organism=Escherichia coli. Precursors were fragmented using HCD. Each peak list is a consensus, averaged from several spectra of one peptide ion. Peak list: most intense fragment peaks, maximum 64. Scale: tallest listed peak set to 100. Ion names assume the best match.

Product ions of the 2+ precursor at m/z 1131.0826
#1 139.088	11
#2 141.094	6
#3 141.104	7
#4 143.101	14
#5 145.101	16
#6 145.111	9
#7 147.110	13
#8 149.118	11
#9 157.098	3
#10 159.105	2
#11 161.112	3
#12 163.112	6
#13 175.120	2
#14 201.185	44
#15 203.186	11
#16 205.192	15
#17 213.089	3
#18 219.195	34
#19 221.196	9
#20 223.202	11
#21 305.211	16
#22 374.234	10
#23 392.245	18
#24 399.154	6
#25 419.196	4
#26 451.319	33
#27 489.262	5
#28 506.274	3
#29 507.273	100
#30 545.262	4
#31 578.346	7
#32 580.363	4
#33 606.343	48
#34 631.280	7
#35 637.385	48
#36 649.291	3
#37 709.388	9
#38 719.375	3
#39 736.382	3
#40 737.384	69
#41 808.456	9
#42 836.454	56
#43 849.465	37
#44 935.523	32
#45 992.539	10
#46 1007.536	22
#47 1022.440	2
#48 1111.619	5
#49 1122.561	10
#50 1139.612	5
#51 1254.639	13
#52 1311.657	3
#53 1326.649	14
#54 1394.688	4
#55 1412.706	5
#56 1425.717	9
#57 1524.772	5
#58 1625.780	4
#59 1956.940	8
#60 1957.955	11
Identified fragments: 451.319 y1 +K(itraq8), 580.363 y2 +E, 637.385 y3 +G, 849.465 y5 +PD, 1007.536 y7 +GT, 1122.561 y8 +D, 1326.649 y10 +GF, 1425.717 y11 +V, 392.245 b1 +(itraq8)-S, 507.273 b2 +D, 606.343 b3 +V, 737.384 b4 +M, 836.454 b5 +V, 935.523 b6 +V, 992.539 b7 +G, 1139.612 b8 +F, 1254.639 b9 +D, 1311.657 b10 +G, 1412.706 b11 +T, 489.262 b2-H2O, 719.375 b4-H2O, 1394.688 b11-H2O, 578.346 a3, 709.388 a4, 808.456 a5, 1111.619 a8, 157.098 int. VG, 213.089 int. PD, 399.154 int. PDGE, 419.196 int. VGFD, 305.211 intact tag
Proposed peptide: (itraq8)-SDVMVVGFDGTPDGEK(itraq8)
Probability correct: 99%
Mods: an iTRAQ 8-plex tag on the N-terminus and an iTRAQ 8-plex tag on K16
Molecular formula: C84[13C]14H157N23[15N]2O33S
Theoretical neutral mass: 2260.1507 Da
Matched intensity: 68%